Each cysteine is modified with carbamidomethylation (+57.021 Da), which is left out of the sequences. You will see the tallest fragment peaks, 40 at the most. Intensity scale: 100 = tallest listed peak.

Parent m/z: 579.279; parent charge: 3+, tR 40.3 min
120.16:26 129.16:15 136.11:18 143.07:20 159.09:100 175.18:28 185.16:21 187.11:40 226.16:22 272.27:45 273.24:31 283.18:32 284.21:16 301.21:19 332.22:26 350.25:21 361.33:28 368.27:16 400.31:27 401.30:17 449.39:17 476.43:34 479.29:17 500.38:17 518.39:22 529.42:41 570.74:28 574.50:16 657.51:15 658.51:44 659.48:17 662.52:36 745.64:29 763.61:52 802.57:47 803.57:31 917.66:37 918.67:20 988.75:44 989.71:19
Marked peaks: 175.18: y1 +R | 272.27: y2 +P | 400.31: y3 +Q | 529.42: y4 +E | 658.51: y5 +E | 745.64: y6 +S | 802.57: y7 +G | 917.66: y8 +D | 988.75: y9 +A | 187.11: b2 +SV | 518.39: b5-H2O | 159.09: a2 | 361.33: a4 | 120.16: immonium F | 659.48: y5+i | 803.57: y7+i | 918.67: y8+i | 989.71: y9+i
Matches:
#1 SVDSFVLADGSEEQPR (prob. 99%)
Chemical formula: C73H114N20O29 | Theoretical neutral mass: 1734.8061 Da | Explained intensity: 56% | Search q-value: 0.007 | Measured neutral mass: 1734.815 Da

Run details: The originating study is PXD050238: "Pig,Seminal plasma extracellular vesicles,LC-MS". The sample analysed here came from Sus scrofa domesticus. Proteomics of seminal plasma extracellular vesicles from boars with extremely high or low sperm motility, to find protein biomarkers related to sperm motility. Twelve boars were studied, six per motility group. Experimental condition: strain: Yorkshire; material: seminal plasma extracellular vesicles; extract: ultracentrifugation-isolated vesicles, urea lysis, FASP trypsin digest. Peptides were produced with trypsin as the protease. The fragmentation method was HCD, and the measurements were made on Orbitrap Fusion. Fragment masses are of low resolution, good to about 0.5 m/z.